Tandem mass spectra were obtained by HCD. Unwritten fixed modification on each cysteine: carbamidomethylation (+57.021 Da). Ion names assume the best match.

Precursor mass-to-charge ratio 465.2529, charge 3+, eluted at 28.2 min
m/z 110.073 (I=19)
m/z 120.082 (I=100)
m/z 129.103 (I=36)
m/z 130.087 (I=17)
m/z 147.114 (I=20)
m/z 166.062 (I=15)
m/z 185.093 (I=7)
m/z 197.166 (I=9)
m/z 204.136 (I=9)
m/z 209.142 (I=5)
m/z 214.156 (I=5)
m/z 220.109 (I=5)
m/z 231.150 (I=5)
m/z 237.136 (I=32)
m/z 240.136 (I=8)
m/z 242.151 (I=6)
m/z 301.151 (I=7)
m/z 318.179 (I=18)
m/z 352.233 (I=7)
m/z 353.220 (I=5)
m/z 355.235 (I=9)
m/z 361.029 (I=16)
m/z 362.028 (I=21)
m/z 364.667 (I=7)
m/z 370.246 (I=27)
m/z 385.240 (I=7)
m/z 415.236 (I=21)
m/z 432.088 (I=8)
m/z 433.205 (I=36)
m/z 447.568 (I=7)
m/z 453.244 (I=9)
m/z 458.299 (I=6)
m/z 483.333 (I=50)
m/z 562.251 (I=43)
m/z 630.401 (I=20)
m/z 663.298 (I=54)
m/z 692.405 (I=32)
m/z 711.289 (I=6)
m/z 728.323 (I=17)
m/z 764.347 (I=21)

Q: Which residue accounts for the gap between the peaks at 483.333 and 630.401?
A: Gap of 147.068 observed, consistent with residue mass 147.068 for phenylalanine (F).

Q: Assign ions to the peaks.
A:
120.082  F immonium
663.298  y6
483.333  b4
562.251  y5
433.205  y4
129.103  y1-18
370.246  b3
764.347  y7
147.114  y1
630.401  b5
318.179  y3
130.087  y1-17
204.136  y2
355.235  int(QLI)
240.136  b2-17
352.233  b3-18
301.151  y3-17
242.151  int(QL)
353.220  b3-17
214.156  int(QL-28)

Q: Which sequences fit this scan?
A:
#1 KQLIFTTEDNGK (secure)

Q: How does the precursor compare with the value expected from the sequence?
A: The m/z calculates to 465.2489, so the error is +8.6 ppm.

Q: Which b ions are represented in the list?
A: b3, b4 and b5.

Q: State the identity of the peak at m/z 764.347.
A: Peak m/z 764.347 -> y7: the last 7 residues (TTEDNGK), charge 1+.

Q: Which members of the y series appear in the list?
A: y1, y2, y3, y4, y5, y6 and y7.